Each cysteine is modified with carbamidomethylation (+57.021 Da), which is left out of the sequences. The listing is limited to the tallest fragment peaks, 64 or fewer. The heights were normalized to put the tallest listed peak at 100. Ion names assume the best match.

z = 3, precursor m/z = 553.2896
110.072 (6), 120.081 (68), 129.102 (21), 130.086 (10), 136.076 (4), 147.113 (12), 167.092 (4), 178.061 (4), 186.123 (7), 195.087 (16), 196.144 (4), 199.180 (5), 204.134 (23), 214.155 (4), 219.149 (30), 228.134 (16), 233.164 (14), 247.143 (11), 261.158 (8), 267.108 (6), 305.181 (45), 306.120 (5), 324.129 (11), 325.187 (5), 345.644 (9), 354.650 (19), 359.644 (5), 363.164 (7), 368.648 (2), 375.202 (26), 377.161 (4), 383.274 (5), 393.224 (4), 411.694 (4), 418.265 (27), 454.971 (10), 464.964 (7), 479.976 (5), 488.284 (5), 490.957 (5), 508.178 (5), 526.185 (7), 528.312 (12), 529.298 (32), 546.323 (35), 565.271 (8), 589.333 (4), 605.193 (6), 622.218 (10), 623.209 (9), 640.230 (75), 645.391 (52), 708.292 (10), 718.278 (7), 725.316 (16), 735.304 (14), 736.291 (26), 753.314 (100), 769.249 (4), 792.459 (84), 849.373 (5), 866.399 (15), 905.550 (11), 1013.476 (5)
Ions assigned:
147.113,y1
204.134,y2
305.181,y3
418.265,y4
546.323,y5
645.391,y6
792.459,y7
905.550,y8
195.087,b2
324.129,b3
526.185,b5
640.230,b6
753.314,b7
377.161,b7++
866.399,b8
1013.476,b9
129.102,y1-H2O
130.086,y1-NH3
186.123,y2-H2O
528.312,y5-H2O
529.298,y5-NH3
306.120,b3-H2O
508.178,b5-H2O
622.218,b6-H2O
623.209,b6-NH3
735.304,b7-H2O
736.291,b7-NH3
368.648,b7-NH3++
849.373,b8-NH3
167.092,a2
725.316,a7
219.149,int FV-CO
228.134,int NL
233.164,int LF-CO
247.143,int FV
261.158,int LF
267.108,int HE
375.202,int FVQ
488.284,int NLLF
110.072,immonium H
120.081,immonium F
Assignment: GHESDNLLFVQITGK
ID confidence: 0.99
Mods: none
Theoretical neutral mass: 1656.8471 Da
Cleavages seen: 12 of 14
Protein match: Anamorsin (CIAPIN1, Q6FI81)
Position in protein: 148-162
Taxon: Homo sapiens
Neutral mass: 1656.847 Da
Residues whose order the peaks leave open: G1-H2, S4-D5

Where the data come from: In terms of species, the sample is from Homo sapiens. Fragmentation: HCD.